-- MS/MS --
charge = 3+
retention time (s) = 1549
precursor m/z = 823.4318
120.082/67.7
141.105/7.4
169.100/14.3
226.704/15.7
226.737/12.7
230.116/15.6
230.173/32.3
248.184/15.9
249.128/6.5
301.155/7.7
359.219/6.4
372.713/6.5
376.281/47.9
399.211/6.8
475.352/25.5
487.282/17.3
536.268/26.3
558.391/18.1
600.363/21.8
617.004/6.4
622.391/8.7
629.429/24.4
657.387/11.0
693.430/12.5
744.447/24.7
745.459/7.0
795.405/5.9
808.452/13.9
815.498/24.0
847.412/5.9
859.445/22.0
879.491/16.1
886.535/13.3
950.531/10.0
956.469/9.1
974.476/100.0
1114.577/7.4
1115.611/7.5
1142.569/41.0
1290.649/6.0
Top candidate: [TMT6plex]-EQLGSDDPAFTQAADAM[Oxidation]VK[TMT6plex] - 99%
Molecular formula: C100[13C]8H172N24[15N]2O37S | Mass error: +17.4 ppm | Backbone bonds with an ion: 14 of 18 | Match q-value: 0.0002 | Stretches of unproven order: S5-D6, P8-A9, F10-Q12
Marked peaks: 974.476 b7+; 120.082 F immonium; 376.281 y1+; 1142.569 b9+; 230.173 cleaved tag; 475.352 y2+; 744.447 y5-CH4SO+; 629.429 y4-CH4SO+; 815.498 y6-CH4SO+; 859.445 b6+; 600.363 b3+; 558.391 y3-CH4SO+; 487.282 b2+; 879.491 y6+; 230.116 TQ internal; 169.100 PA internal; 808.452 y5+; 886.535 y7-CH4SO+; 693.430 y4+; 657.387 b4+; 950.531 y7+; 956.469 b7-H2O+; 622.391 y3+; 301.155 TQA internal; 1114.577 a9+; 141.105 PA-CO internal; 745.459 y5-CH4SO+ 13C; 249.128 FT internal; 359.219 b1+

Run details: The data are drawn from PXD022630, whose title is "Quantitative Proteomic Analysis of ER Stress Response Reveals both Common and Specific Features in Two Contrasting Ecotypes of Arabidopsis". Taxonomy: Arabidopsis thaliana. Conditions of this sample: material: whole seedlings. The digest was prepared with trypsin. The instrument in this experiment was Q Exactive; ions were fragmented by HCD.